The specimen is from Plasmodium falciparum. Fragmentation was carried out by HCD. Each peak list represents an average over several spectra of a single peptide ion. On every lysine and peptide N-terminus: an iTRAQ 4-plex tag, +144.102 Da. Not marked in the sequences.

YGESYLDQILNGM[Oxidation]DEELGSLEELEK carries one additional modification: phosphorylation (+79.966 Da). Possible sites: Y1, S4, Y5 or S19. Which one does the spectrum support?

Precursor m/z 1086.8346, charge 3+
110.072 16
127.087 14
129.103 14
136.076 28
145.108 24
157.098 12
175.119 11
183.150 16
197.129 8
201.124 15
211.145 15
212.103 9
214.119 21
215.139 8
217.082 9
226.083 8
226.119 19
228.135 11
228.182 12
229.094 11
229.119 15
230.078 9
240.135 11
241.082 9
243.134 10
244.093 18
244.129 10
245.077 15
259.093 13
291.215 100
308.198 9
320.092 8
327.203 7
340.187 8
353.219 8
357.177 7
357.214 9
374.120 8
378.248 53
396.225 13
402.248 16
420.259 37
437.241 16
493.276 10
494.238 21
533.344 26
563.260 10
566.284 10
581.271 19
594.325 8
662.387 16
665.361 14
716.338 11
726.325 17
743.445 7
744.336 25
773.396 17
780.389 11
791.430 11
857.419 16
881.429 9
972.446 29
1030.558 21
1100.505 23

Answer: S19 (YGESYLDQILNGM[Oxidation]DEELGS[Phospho]LEELEK). Checked against b5 at 744.336, b7 at 972.446 and b8 at 1100.505: S19 fits, no fit for Y5. The ion evidence from b5 at 744.336, b7 at 972.446 and b8 at 1100.505 matches a modified S19 and not a modification on S4. b5 at 744.336, b7 at 972.446 and b8 at 1100.505 will fit S19 but will not fit Y1.

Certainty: 0.99
Ion assignments: 136.08: imm. Y | 145.11: whole tag | 201.12: int LD-28 | 215.14: int EL-28 | 217.08: int ES | 228.14: int LN | 229.12: int LD | 241.08: int EE-18 | 243.13: int EL | 244.09: int DQ | 245.08: int DE | 259.09: int EE | 291.22: y1 | 320.09: int GM[Oxidation]D | 357.18: int LDQ | 374.12: int DEE | 402.25: y2-18 | 420.26: y2 | 494.24: b3 | 533.34: y3 | 563.26: b4-18 | 581.27: b4 | 662.39: y4 | 716.34: a5 | 726.33: b5-18 | 744.34: b5 | 791.43: y5 | 857.42: b6 | 972.45: b7 | 1030.56: y8-98 | 1100.51: b8